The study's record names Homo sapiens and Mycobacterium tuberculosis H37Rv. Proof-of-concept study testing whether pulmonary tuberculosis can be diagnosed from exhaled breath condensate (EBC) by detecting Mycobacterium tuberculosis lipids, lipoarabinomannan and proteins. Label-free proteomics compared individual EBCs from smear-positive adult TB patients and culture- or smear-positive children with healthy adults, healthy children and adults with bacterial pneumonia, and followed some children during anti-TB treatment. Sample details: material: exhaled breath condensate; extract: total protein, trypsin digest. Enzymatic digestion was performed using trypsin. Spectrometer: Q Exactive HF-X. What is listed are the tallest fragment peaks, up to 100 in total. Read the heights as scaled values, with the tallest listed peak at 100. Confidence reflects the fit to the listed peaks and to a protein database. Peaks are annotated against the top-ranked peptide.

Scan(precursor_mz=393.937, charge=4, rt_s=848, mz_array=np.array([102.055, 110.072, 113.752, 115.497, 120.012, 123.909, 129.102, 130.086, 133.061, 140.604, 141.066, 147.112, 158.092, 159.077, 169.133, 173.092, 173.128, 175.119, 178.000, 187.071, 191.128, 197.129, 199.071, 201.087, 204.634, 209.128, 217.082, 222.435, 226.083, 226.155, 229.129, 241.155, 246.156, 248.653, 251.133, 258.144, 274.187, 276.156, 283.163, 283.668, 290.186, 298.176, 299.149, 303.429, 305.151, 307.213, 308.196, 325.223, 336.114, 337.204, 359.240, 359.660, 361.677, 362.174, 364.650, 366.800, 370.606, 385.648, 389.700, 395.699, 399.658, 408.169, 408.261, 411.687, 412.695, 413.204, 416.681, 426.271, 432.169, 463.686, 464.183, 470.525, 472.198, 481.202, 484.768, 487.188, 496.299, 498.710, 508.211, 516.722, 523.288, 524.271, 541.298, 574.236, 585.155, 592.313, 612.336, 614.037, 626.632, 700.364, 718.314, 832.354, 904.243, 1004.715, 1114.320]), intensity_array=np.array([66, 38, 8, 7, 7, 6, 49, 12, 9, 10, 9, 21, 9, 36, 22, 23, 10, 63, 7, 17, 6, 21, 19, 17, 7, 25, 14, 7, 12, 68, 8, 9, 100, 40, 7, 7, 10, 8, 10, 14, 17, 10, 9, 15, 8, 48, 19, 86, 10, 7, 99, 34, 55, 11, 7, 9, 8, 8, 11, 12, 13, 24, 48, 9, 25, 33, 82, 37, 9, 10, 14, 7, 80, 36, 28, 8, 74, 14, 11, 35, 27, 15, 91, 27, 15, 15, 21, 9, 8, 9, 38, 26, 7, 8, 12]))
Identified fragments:
  175.119 y1
  246.156 y2
  359.240 y3
  496.299 y4
  248.653 y4^2
  718.314 y5
  359.660 y5^2
  832.354 y6
  416.681 y6^2
  481.202 y7^2
  516.722 y8^2
  574.236 y9^2
  226.155 b2
  325.223 b3
  426.271 b4
  541.298 b5
  612.336 b6
  158.092 y1-NH3
  229.129 y2-NH3
  408.169 y6-NH3^2
  472.198 y7-H2O^2
  508.211 y8-NH3^2
  209.128 b2-NH3
  307.213 b3-H2O
  308.196 b3-NH3
  408.261 b4-H2O
  204.634 b4-H2O^2
  523.288 b5-H2O
  524.271 b5-NH3
  159.077 internal DA-CO
  169.133 internal PV-CO
  173.092 internal AE-CO
  187.071 internal DA
  197.129 internal PV
  199.071 internal TD-H2O
  201.087 internal AE
  217.082 internal TD
  298.176 internal PVT
  413.204 internal PVTD
  102.055 imm E
  110.072 imm H
Peptide: KPVTDAENC[Cysteinyl]HLAR
Probability correct: 0.90
Mods: cysteinylation on C9
Elemental formula: C63H105N21O22S2
Matched intensity: 71%
Source protein: Serotransferrin (TF, Q29443)
Precursor neutral mass: 1571.719 Da